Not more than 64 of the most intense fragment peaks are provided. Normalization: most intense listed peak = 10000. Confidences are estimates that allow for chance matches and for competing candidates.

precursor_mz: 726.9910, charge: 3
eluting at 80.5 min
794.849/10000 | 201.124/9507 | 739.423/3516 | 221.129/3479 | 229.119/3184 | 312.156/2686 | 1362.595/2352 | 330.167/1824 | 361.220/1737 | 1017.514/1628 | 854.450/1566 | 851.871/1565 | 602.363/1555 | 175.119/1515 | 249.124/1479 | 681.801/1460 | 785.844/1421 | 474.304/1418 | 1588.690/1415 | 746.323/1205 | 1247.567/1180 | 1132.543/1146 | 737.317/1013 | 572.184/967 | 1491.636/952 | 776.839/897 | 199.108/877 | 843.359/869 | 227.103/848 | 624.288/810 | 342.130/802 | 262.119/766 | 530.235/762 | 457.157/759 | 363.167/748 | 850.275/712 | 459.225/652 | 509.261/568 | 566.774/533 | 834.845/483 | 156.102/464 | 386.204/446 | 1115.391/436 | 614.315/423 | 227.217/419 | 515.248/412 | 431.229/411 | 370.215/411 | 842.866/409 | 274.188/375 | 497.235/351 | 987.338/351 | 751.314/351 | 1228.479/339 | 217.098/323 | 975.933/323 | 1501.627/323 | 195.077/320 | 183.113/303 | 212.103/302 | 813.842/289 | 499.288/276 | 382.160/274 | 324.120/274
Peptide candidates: {"DITFNPEDDDYDHQLSVR": 0.99}
Mods: none; Chemical formula: C93H135N25O36; Calculated monoisotopic mass: 2177.9502 Da; Error: +0.5 ppm; Matched intensity: 88%; Bond coverage: 16 of 17; From protein: Nucleophosmin (npm1a, E7FCU0); Residues: 22-39; Order not shown by the fragments: D1-I2
Identified fragments:
ion	m/z
y13++	794.849
a2+	201.124
y6+	739.423
internal TF-CO	221.129
b2+	229.119
b3-H2O+	312.156
y11+	1362.595
b3+	330.167
y3+	361.220
y8+	1017.514
y7+	854.450
y14++	851.871
y5+	602.363
y1+	175.119
internal TF	249.124
y11++	681.801
y13-H2O++	785.844
y4+	474.304
y13+	1588.690
y12++	746.323
y10+	1247.567
y9+	1132.543
y12-H2O++	737.317
internal PEDDD	572.184
y12+	1491.636
internal PE-CO	199.108
y14-NH3++	843.359
internal PE	227.103
y10++	624.288
internal PED	342.130
internal FN	262.119
internal PEDD	457.157
internal TFN	363.167
b4-H2O+	459.225
y8++	509.261
y9++	566.774
y6++	370.215
y14-H2O++	842.866
y2+	274.188
y16++	975.933
internal NP	212.103
internal PED-H2O	324.120

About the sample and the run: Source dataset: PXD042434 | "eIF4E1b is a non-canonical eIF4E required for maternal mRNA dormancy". The sample was taken from Danio rerio. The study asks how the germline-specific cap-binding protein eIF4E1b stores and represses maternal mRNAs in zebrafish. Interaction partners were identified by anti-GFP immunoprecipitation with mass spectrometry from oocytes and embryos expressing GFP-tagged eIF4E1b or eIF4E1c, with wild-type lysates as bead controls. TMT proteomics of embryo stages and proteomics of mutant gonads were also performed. Protease used: trypsin. Fragmentation was carried out by HCD.